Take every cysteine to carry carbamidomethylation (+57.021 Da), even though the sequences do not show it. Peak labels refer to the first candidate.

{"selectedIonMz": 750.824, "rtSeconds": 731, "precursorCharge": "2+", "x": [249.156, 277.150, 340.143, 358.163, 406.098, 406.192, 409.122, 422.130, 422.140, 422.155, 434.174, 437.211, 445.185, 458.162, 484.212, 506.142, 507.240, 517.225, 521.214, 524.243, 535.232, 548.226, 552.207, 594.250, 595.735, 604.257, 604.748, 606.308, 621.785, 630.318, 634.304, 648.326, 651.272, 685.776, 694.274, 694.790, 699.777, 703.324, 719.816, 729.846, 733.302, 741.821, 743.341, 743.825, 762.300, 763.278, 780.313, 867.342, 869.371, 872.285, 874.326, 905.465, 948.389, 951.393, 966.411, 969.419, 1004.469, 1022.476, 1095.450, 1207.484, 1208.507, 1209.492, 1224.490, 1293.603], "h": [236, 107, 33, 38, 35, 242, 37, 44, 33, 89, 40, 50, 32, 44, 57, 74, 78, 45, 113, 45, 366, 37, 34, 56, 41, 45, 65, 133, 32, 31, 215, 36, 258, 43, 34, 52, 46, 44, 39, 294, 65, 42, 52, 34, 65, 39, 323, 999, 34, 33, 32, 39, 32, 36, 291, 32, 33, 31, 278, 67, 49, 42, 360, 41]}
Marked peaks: a2 = 249.16, b2 = 277.15, b3 = 406.19, y7++ = 434.17, int. EEVS = 445.19, a4 = 507.24, b4-H2O = 517.23, int. YEEV = 521.21, b4 = 535.23, y9++ = 548.23, a5 = 606.31, b5 = 634.30, y5 = 651.27, y11-NH3++ = 685.78, y11++ = 694.27, b6-H2O = 703.32, prec-H2O++ = 741.82, y6-H2O = 762.30, y6-NH3 = 763.28, y6 = 780.31, y7 = 867.34, y8-H2O = 948.39, y8 = 966.41, y9 = 1095.45, y10-NH3 = 1207.48, y10 = 1224.49
Proposed sequence: LYEEVSECENTK
Match probability: 0.99
Close rivals: -
PTMs: only the fixed ones
Molecular formula: C62H97N15O26S
Matched intensity: 70%
Bond coverage: 7 of 11
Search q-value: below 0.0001
Order taken from the database: C8-K12

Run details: Sample details: organism: Macaca fascicularis; material: sperm. Proteins were proteolysed with trypsin. Acquisition instrument: timsTOF Pro.